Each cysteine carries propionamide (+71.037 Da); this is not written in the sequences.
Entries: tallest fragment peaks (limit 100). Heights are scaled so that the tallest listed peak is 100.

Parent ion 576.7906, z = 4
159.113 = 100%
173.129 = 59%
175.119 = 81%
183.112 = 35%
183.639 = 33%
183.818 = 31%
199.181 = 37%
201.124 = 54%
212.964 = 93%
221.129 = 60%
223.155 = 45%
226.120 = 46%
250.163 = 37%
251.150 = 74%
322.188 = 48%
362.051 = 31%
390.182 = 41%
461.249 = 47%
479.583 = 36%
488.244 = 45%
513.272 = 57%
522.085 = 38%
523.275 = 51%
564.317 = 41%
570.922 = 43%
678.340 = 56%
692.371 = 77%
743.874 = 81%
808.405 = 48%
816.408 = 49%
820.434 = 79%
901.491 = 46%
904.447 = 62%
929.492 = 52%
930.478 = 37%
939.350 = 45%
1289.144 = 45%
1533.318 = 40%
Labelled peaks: 175.119 (y1 +R); 322.188 (y2 +F); 564.317 (y4 +EL); 692.371 (y5 +Q); 820.434 (y6 +Q); 523.275 (y8++ +PQ); 513.272 (b4); 816.408 (b7 +MTA); 929.492 (b8 +L); 930.478 (y7-H2O); 901.491 (a8)
ID: IRENMTALQSDPQQQELFR
Estimated confidence: confident
Mods: none
Theoretical neutral mass: 2303.1328 Da
Bonds covered: 9 of 18
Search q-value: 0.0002
From protein: Very long-chain specific acyl-CoA dehydrogenase, mitochondrial (ACADVL, P48818)
Organism: Bos taurus
Residues whose order the peaks leave open: I1-N4, M5-A7, Q9-D11, P12-Q13, E16-L17

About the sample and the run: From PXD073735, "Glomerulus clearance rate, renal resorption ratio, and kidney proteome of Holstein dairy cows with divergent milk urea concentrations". The specimen is from Bos taurus. Sample conditions: strain: German Holstein; material: kidney cortex and medulla; medium: total mixed ration, 15% crude protein. Peptides were generated by digestion with trypsin. Measurements were performed with Q Exactive HF as the instrument.